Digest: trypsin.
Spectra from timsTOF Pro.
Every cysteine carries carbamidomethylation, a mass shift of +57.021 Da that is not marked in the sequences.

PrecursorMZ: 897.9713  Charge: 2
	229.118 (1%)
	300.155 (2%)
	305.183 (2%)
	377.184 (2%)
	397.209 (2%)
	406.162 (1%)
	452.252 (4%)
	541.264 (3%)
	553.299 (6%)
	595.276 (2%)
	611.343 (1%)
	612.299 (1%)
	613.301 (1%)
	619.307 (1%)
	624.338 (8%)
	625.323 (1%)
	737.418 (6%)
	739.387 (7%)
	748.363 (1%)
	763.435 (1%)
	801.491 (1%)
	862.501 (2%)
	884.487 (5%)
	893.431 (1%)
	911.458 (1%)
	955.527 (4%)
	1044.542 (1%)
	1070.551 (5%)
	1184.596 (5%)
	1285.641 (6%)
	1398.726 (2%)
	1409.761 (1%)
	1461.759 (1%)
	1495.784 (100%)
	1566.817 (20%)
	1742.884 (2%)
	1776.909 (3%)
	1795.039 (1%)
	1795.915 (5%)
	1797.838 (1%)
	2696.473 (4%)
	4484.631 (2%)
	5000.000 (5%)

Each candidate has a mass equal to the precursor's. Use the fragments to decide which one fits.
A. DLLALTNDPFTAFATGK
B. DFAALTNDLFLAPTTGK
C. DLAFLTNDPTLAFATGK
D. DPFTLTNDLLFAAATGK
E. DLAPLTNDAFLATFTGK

E (DLAPLTNDAFLATFTGK).

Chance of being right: 99%
Fragment matches:
229.118 b2
300.155 b3
305.183 y3
397.209 b4
452.252 y4
541.264 internal PLTND
553.299 y5
611.343 b6
612.299 internal PLTNDA
624.338 y6
737.418 y7
739.387 y14-H2O++
884.487 y8
893.431 b9-H2O
911.458 b9
955.527 y9
1070.551 y10
1184.596 y11
1285.641 y12
1398.726 y13
1495.784 y14
1566.817 y15